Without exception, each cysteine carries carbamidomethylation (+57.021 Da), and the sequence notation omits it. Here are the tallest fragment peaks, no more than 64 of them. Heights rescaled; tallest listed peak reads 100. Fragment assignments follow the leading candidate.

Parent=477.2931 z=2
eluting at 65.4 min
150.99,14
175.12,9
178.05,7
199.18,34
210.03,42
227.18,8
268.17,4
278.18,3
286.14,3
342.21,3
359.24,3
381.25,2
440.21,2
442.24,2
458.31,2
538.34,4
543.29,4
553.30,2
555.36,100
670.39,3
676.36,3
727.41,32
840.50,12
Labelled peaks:
- 175.12: y1
- 359.24: y3
- 458.31: y4
- 555.36: y5
- 278.18: y5++
- 670.39: y6
- 727.41: y7
- 840.50: y8
- 227.18: b2
- 342.21: y3-NH3
- 538.34: y5-NH3
- 199.18: a2
- 268.17: internal PVA
- 286.14: internal LGD
- 381.25: internal PVAL
Matches: {"ILGDPVALR": "very high"}
Elemental formula: C43H76N12O12; Calculated mass: 952.5706 Da; Mass error: +1.1 ppm; Intensity explained: 75%; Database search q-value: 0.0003; Protein match: Transforming growth factor-beta-induced protein ig-h3 (tgfbi, A0ABM3ERV6); Protein's organism: Salmo salar; Observed mass: 952.572 Da; Residues whose order the peaks leave open: A7-L8

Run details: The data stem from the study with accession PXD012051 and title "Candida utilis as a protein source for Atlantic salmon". Sample organism: Salmo salar. Proteins were digested with trypsin. The instrument used was Q Exactive.